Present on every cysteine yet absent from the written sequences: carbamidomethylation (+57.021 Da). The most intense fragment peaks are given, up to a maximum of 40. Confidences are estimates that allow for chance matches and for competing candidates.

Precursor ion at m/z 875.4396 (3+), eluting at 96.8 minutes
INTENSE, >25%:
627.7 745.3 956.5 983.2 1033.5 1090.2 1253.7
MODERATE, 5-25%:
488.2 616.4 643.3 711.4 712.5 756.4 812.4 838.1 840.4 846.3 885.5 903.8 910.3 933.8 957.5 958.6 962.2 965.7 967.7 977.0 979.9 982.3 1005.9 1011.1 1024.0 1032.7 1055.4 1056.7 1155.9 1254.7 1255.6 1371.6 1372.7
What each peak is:
y11(2+) 627.7
y5 643.3
y6 756.4
y7 885.5
y8 956.5
y8 M+1 957.5
y18-H2O(2+) 1024.0
y18(2+) 1033.5
y9 1055.4
y11 1253.7
y11 M+1 1254.7
b12 1371.6
b12 M+1 1372.7
Leading candidate: DSIMLTPLKEQDPTVAEIMRHEA, confident, 99%
Modified residues: none; Mass error: -0.6 ppm; Share of listed intensity explained: 35%; Bonds covered: 7 of 22; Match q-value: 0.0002; Precursor neutral mass: 2623.297 Da; Residues the ladder does not order: D1-L5, T6-D12, P13-T14, M19-A23

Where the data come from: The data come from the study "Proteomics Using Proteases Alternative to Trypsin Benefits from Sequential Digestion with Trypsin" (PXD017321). The sample analysed here came from Schizosaccharomyces pombe OY26. Recorded for this sample: strain: oy26; material: whole cell lysate; extract: in-gel digest with AspN. Proteolytic enzyme: Asp-N. Fragmentation by CID; spectra measured on LTQ Orbitrap Elite. Fragments were measured at unit resolution, so match them within 0.5 m/z.